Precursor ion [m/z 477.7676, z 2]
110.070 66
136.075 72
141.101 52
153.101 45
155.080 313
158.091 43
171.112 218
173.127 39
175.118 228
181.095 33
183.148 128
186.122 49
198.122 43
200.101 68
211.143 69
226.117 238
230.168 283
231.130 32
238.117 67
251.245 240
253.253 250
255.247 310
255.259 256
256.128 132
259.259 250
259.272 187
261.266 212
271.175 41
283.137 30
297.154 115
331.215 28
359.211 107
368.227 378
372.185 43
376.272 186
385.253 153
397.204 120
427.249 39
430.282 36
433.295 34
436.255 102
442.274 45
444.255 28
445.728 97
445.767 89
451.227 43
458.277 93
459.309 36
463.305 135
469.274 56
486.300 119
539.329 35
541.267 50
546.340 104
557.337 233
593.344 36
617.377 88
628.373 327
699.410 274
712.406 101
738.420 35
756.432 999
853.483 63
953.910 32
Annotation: 175.118 (y(1)); 385.253 (y(3)); 486.300 (y(4)); 557.337 (y(5)); 628.373 (y(6)); 699.410 (y(7)); 756.432 (y(8)); 853.483 (y(9)); 427.249 (y(9)^2+); 256.128 (b(3)); 158.091 (y(1)-NH3); 271.175 (y(2)-NH3); 368.227 (y(3)-NH3); 469.274 (y(4)-NH3); 539.329 (y(5)-H2O); 738.420 (y(8)-H2O); 181.095 (b(2)-H2O); 238.117 (b(3)-H2O); 451.227 (b(6)-H2O); 171.112 (a(2)); 155.080 (internal PG); 183.148 (internal PI-CO); 200.101 (internal GAA); 211.143 (internal PI); 226.117 (internal PGA); 297.154 (internal PGAA)
Suggested sequence: TPGAAATPIR (confidence 0.99)
Mods: none
Chemical formula: C41H71N13O13
Precursor error: -9.2 ppm
Explained intensity: 53%
Bond coverage: 8 of 9
Taxon: Mytilus galloprovincialis
Neutral mass: 953.521 Da

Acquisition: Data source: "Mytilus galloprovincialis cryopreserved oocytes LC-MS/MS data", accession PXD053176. The sample material stems from Mytilus galloprovincialis. Sample conditions: material: oocytes; multiplexed conditions: seawater control, DMSO 1.5 M, ethylene glycol 1.5 M, each cryoprotectant with flash freezing or monitored slow freezing; fraction: 1. The peptides come from proteins digested with trypsin. Data acquired on LTQ Orbitrap Elite.